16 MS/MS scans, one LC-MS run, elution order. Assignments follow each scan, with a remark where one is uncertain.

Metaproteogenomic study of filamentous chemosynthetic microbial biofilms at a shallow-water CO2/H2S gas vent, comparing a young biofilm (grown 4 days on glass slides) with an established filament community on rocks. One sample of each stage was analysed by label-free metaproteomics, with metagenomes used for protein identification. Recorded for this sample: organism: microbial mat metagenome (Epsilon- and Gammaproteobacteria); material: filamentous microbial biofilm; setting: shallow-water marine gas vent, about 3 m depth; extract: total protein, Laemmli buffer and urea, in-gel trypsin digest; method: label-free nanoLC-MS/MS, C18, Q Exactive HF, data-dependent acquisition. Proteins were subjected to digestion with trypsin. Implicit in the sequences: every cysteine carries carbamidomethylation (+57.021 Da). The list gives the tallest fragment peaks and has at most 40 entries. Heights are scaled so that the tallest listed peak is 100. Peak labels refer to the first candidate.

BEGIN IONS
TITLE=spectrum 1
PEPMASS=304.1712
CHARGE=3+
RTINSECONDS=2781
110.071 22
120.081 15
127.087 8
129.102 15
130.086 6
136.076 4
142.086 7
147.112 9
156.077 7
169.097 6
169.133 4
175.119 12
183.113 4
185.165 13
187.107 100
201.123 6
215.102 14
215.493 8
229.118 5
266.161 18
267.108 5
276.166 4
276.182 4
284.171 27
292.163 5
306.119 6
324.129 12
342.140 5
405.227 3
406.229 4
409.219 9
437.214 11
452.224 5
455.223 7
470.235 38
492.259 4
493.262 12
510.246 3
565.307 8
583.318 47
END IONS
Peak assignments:
- imm(H), 110.071
- y1-18, 129.102
- y1-17, 130.086
- y1, 147.112
- a2, 201.123
- b2, 229.118
- y2-18, 266.161
- y2, 284.171
- y5^2, 292.163
- int. GEH-18, 306.119
- int. GEH, 324.129
- int. IGEH, 437.214
- y4-18, 452.224
- y4, 470.235
- y5-18, 565.307
- y5, 583.318
Best match: IDVIGEHK (prob. 0.95)
Mass error: -0.2 ppm
Measured neutral mass: 909.492 Da
Order not shown by the fragments: I1-D2, G5-E6

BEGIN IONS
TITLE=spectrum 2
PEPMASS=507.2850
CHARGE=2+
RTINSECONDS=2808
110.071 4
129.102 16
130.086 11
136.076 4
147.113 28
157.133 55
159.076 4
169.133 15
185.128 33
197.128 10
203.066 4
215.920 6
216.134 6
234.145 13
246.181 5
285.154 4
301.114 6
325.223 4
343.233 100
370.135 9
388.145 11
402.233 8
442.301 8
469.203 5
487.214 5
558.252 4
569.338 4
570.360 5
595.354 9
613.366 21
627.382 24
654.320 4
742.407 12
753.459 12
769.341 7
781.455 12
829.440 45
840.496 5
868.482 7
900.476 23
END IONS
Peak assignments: none
Best match: not identified
Measured neutral mass: 1012.555 Da

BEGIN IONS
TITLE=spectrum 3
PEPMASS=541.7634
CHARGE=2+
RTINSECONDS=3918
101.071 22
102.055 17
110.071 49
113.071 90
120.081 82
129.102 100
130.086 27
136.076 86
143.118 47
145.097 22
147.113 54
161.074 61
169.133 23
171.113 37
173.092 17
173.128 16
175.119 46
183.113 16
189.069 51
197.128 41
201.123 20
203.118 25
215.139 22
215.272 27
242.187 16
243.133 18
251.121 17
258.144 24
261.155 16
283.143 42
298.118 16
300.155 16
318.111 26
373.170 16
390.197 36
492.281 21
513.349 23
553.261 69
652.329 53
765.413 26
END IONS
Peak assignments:
- imm(E), 102.055
- y1-18, 129.102
- y1-17, 130.086
- imm(Y), 136.076
- y1, 147.113
- a2, 161.074
- b2, 189.069
- y2-18, 258.144
- b3, 318.111
- y3-17, 373.170
- y3, 390.197
- y4, 553.261
- y5, 652.329
- y6, 765.413
Best match: GMEIVYNEK (prob. 0.95)
Mass error: +0.8 ppm
Measured neutral mass: 1081.512 Da
Order not shown by the fragments: G1-M2, N7-E8

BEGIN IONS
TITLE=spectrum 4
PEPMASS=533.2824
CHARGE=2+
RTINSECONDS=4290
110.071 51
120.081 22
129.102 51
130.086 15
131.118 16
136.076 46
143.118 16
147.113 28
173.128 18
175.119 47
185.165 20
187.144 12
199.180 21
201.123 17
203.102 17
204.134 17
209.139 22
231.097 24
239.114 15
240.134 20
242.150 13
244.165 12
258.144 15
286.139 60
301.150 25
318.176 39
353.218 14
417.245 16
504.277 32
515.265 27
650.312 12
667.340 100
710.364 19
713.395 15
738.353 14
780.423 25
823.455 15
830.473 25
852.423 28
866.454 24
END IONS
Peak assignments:
- y1-18, 129.102
- y1-17, 130.086
- imm(Y), 136.076
- y1, 147.113
- y2, 204.134
- a3, 258.144
- b3, 286.139
- y3-17, 301.150
- y3, 318.176
- y4, 417.245
- y5, 504.277
- y6-17, 650.312
- y6, 667.340
- y7, 780.423
Best match: GDLIYSVNGK (prob. 0.99)
Mass error: +0.0 ppm
Measured neutral mass: 1064.550 Da
Order not shown by the fragments: G1-L3

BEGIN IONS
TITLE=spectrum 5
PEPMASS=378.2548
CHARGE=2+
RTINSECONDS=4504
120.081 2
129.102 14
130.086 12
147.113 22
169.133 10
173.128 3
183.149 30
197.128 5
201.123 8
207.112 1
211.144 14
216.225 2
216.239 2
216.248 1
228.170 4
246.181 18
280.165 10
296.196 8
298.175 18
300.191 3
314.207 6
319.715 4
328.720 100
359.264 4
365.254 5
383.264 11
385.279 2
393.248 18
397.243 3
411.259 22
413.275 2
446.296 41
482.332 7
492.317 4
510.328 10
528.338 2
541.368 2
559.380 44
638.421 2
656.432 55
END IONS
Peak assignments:
- y1-18, 129.102
- y1-17, 130.086
- y1, 147.113
- a2, 169.133
- int. LS-28, 173.128
- int. PL-28, 183.149
- b2, 197.128
- int. LS, 201.123
- int. PL, 211.144
- y2-18, 228.170
- y2, 246.181
- int. PLS-18, 280.165
- int. LSL-18, 296.196
- int. PLS, 298.175
- int. SLV, 300.191
- int. LSL, 314.207
- y6-18^2, 319.715
- y6^2, 328.720
- y3, 359.264
- b4, 397.243
- int. PLSL, 411.259
- int. LSLV, 413.275
- y4, 446.296
- a5, 482.332
- b5-18, 492.317
- b5, 510.328
- y5-18, 541.368
- y5, 559.380
- y6-18, 638.421
- y6, 656.432
Best match: VPLSLVK (prob. 0.45); or VPISLVK (prob. 0.45)
Measured neutral mass: 754.495 Da

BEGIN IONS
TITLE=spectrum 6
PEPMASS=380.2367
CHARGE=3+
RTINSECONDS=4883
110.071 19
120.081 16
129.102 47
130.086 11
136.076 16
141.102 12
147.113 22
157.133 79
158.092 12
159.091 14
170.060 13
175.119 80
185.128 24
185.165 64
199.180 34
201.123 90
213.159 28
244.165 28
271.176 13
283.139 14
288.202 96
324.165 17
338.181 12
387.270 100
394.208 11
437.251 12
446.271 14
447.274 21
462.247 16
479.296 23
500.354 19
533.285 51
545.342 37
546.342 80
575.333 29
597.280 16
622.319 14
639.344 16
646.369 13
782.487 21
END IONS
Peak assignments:
- y1-17, 158.092
- y1, 175.119
- y2-17, 271.176
- int. PGQ, 283.139
- y2, 288.202
- y3, 387.270
- y4, 500.354
- b6-17, 622.319
- b6, 639.344
- y7, 782.487
Best match: KLDPGQLVLR (prob. 0.99)
Mass error: +1.1 ppm
Measured neutral mass: 1137.688 Da
Order not shown by the fragments: K1-D3, P4-Q6

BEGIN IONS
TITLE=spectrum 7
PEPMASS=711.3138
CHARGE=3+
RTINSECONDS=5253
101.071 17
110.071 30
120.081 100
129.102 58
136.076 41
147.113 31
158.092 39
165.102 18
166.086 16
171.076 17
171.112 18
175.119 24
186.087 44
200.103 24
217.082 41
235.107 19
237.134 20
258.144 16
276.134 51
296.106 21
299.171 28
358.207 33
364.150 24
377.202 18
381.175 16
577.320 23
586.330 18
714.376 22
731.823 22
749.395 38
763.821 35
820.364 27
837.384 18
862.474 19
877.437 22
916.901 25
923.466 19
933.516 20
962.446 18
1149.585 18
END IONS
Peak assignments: none
Best match: not identified
Measured neutral mass: 2130.920 Da

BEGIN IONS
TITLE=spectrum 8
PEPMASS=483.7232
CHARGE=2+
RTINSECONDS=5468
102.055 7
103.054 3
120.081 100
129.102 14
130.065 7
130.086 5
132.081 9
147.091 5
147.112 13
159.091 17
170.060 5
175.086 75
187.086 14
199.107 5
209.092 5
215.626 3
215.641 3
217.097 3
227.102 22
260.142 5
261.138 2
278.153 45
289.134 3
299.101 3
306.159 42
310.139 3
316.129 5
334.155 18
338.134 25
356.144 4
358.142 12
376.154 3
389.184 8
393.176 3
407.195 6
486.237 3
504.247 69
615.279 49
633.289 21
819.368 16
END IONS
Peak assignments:
- imm(E), 102.055
- imm(F), 120.081
- y1-18, 129.102
- y1-17, 130.086
- y1, 147.112
- imm(W), 159.091
- int. EP-28, 199.107
- int. EP-18, 209.092
- int. EP, 227.102
- y2-18, 260.142
- y2, 278.153
- a2, 306.159
- int. WE, 316.129
- b2, 334.155
- int. EPE-18, 338.134
- int. EPE, 356.144
- int. PEM, 358.142
- y3-18, 389.184
- y3, 407.195
- y4-18, 486.237
- y4, 504.247
- y5-18, 615.279
- y5, 633.289
- y6, 819.368
Best match: FWEPEMK (prob. 0.98)
Mass error: +0.2 ppm
Measured neutral mass: 965.432 Da
Order not shown by the fragments: none

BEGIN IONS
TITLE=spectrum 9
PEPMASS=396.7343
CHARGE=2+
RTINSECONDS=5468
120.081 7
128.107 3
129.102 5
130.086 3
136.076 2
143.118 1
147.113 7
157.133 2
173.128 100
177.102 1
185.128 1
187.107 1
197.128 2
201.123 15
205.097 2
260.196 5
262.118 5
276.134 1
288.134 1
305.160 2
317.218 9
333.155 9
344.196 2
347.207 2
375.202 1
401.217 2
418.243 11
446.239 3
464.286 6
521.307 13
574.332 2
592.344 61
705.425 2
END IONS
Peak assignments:
- imm(F), 120.081
- y1-18, 129.102
- y1-17, 130.086
- y1, 147.113
- int. LA-28, 157.133
- a2, 173.128
- int. GF-28, 177.102
- int. LA, 185.128
- b2, 201.123
- int. GF, 205.097
- y2, 260.196
- int. GFG, 262.118
- int. AGF, 276.134
- y3, 317.218
- int. AGFG, 333.155
- int. GFGL, 375.202
- y4, 464.286
- y5, 521.307
- y6, 592.344
- y7, 705.425
Best match: SLAGFGLK (prob. 0.99)
Mass error: -0.1 ppm
Measured neutral mass: 791.454 Da
Order not shown by the fragments: none

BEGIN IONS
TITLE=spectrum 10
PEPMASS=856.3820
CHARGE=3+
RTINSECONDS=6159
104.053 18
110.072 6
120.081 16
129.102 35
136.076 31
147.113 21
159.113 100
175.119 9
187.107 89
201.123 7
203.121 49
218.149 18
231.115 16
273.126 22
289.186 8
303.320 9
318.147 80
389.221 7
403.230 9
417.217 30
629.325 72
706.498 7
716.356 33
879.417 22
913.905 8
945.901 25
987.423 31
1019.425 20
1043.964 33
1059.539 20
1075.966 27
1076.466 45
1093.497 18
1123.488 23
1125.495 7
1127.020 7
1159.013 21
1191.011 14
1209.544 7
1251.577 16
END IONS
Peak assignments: none
Best match: unidentified
Measured neutral mass: 2566.124 Da

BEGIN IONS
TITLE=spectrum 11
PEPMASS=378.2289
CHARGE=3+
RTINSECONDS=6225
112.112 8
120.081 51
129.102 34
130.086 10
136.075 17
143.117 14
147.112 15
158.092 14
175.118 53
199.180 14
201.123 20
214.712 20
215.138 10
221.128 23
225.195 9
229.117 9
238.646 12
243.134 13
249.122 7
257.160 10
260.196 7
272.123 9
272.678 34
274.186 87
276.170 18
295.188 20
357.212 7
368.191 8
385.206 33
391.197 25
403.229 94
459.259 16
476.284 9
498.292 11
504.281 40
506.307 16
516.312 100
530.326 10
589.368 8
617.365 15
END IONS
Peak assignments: none
Best match: unidentified
Measured neutral mass: 1131.665 Da

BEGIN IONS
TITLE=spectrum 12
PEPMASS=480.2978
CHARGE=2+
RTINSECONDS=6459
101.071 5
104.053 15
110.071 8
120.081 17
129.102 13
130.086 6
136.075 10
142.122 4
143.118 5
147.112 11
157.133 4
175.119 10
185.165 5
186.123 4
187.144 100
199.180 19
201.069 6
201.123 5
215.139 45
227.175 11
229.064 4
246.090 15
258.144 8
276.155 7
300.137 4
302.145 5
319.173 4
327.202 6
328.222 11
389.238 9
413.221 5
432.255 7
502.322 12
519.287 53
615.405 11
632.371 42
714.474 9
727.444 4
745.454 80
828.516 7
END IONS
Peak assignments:
- y1, 175.119
- a2, 187.144
- int. IL-28, 199.180
- int. IS, 201.123
- b2, 215.139
- int. IL, 227.175
- int. LSG, 258.144
- y3-17, 302.145
- y3, 319.173
- b3, 328.222
- y4, 432.255
- y5, 519.287
- y6, 632.371
- y7-18, 727.444
- y7, 745.454
Best match: TILISLSGR (prob. 0.70); or TIIISLSGR (prob. 0.25)
Measured neutral mass: 958.581 Da

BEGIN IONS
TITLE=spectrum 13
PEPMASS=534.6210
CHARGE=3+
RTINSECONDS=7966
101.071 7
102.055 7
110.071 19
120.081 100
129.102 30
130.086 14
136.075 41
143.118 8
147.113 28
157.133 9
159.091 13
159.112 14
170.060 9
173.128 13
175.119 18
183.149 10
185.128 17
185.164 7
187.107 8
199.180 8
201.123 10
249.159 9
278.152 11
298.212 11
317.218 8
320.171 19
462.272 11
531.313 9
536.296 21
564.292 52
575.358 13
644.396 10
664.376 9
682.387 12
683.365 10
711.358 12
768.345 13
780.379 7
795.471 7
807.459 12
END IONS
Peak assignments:
- imm(Q), 101.071
- imm(F), 120.081
- y1-18, 129.102
- y1-17, 130.086
- imm(Y), 136.075
- y1, 147.113
- int. IA-28, 157.133
- int. IA, 185.128
- y2, 278.152
- int. IAL, 298.212
- b2, 320.171
- y4, 462.272
- a4, 536.296
- b4, 564.292
- y5, 575.358
- a5, 683.365
- b5, 711.358
- b6-18, 780.379
Best match: RYPFFSTQIALMK (prob. 0.98)
Mass error: -1.5 ppm
Measured neutral mass: 1600.841 Da
Order not shown by the fragments: R1-Y2, P3-F4, S6-Q8, A10-L11

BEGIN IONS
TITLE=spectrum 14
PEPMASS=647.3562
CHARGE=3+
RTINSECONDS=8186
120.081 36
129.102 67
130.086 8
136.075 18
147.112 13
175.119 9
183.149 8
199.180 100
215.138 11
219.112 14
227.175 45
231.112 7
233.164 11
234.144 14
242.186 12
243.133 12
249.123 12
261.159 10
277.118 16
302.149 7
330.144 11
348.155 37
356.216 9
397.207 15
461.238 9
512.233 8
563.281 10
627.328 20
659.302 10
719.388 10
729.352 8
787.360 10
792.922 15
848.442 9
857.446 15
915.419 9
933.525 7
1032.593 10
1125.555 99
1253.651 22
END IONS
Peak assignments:
- imm(F), 120.081
- y1-18, 129.102
- y1-17, 130.086
- imm(Y), 136.075
- y1, 147.112
- a2, 199.180
- int. LE-28, 215.138
- int. FA, 219.112
- b2, 227.175
- y2, 234.144
- int. IK, 242.186
- int. LE, 243.133
- int. EF-28, 249.123
- int. EF, 277.118
- int. EFA-18, 330.144
- int. EFA, 348.155
- b3, 356.216
- y3, 397.207
- int. LEFA, 461.238
- y4, 512.233
- y9^2, 563.281
- y10^2, 627.328
- y5, 659.302
- y12^2, 719.388
- int. PIQQFD, 729.352
- y6, 787.360
- y13^2, 792.922
- y14-18^2, 848.442
- y14^2, 857.446
- y7, 915.419
- y9, 1125.555
- y10, 1253.651
Best match: LLEFAIKPIQQFDYSK (prob. 0.99)
Mass error: +0.7 ppm
Measured neutral mass: 1939.047 Da
Order not shown by the fragments: A5-I6, P8-I9

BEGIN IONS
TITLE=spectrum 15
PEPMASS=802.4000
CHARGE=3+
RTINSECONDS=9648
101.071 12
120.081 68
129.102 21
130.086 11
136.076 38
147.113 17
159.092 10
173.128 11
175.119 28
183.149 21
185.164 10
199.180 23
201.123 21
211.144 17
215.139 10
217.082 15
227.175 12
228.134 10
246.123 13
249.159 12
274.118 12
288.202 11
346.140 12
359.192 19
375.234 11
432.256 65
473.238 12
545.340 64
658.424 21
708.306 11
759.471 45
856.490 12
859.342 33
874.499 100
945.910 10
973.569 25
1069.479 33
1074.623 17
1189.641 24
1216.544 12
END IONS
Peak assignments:
- imm(Q), 101.071
- imm(F), 120.081
- int. TV-28, 173.128
- y1, 175.119
- int. PL-28, 183.149
- int. LL-28, 199.180
- int. TV, 201.123
- int. PL, 211.144
- int. TL, 215.139
- int. DT, 217.082
- int. LL, 227.175
- y2, 288.202
- y3, 375.234
- y4, 432.256
- int. PLFD, 473.238
- y5, 545.340
- y6, 658.424
- b12-17^2, 708.306
- y7, 759.471
- y8-18, 856.490
- b7, 859.342
- y8, 874.499
- y9, 973.569
- b9, 1069.479
- y10, 1074.623
- y11, 1189.641
- b10, 1216.544
Best match: DNQEDKEPLFDTVDTLLGSLR (prob. 0.99)
Mass error: +1.0 ppm
Measured neutral mass: 2404.178 Da
Order not shown by the fragments: D1-E7, P8-L9

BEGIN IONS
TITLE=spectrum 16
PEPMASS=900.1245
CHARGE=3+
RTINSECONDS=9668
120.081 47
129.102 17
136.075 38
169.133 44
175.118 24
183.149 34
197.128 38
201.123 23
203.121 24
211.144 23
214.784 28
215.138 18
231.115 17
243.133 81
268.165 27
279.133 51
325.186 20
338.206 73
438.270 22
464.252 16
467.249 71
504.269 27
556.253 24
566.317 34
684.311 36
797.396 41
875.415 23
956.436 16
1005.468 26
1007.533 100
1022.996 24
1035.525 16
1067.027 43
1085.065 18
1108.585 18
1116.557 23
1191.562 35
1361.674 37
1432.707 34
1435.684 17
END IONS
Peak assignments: none
Best match: no peptide assigned
Measured neutral mass: 2697.352 Da